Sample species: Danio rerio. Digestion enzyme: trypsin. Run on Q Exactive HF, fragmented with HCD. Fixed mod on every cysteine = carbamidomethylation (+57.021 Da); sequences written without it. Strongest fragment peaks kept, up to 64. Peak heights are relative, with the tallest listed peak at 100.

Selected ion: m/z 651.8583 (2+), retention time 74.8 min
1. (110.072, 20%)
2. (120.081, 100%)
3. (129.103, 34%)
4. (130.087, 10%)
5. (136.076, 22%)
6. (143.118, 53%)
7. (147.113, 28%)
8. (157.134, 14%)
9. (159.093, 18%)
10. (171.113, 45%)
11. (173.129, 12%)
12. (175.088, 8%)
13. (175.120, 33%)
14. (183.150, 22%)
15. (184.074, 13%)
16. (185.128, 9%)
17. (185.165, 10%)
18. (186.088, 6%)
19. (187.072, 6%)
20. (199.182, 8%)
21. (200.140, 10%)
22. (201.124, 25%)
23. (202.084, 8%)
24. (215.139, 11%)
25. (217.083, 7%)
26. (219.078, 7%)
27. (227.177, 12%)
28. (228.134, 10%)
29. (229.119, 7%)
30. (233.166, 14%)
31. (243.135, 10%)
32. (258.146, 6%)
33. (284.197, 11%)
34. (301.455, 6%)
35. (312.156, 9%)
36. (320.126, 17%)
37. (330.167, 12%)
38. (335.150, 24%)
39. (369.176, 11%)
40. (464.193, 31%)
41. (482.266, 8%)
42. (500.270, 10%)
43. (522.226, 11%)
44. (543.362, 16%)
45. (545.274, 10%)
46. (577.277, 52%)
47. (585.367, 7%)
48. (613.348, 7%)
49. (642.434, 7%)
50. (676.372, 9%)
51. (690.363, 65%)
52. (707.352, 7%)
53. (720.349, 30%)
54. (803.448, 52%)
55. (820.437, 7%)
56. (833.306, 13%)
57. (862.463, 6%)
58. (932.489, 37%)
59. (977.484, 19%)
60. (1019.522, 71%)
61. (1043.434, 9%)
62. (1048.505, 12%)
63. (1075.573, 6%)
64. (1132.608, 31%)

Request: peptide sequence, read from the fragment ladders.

Converting the precursor at m/z 651.8583 (2+) to neutral mass gives 1301.702 Da.

y series | from C-terminus | start H2O + H+ (19.018):
y1 175.120: +156.102 = R
y2 335.150: +160.030 = C(+57.02)
y3 464.193: +129.043 = E
y4 577.277: +113.084 = L/I
y5 690.363: +113.086 = L/I
y6 803.448: +113.085 = L/I
y7 932.489: +129.041 = E
y8 1019.522: +87.033 = S
y9 1132.608: +113.086 = L/I
End of the y ladder to MH+: 170.10 = a gap that may be A + V, or G + L/I (this step gives no order)

We read the b series from the N-terminus, starting from a proton (1.007):
b2 171.113: +170.106 = a gap that may be A + V, or G + L/I (this step gives no order)
b3 284.197: +113.084 = L/I
b5 500.270: +216.073 = a gap that may be D + T, or E + S (this step gives no order)

Reading, N- to C-terminus: [gap 170.106]LSELLLECR (unresolved stretches are given as masses). L stands for leucine or isoleucine, which have the same mass.

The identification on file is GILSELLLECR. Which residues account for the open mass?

- GI: calculated 170.106, observed 170.106
The whole peptide comes to 1301.701 Da, against 1301.702 measured.

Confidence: 0.99
Fragment assignments:
mz,ion
1019.522,y8+
690.363,y5+
143.118,a2+
577.277,y4+
803.448,y6+
171.113,b2+
932.489,y7+
175.120,y1+
464.193,y3+
1132.608,y9+
201.124,LS internal
335.150,y2+
173.129,LS-CO internal
330.167,LSE internal
227.177,IL internal
284.197,b3+
215.139,EL-CO internal
243.135,EL internal
500.270,b5+
312.156,LSE-H2O internal
482.266,b5-H2O+
199.182,IL-CO internal
217.083,SE internal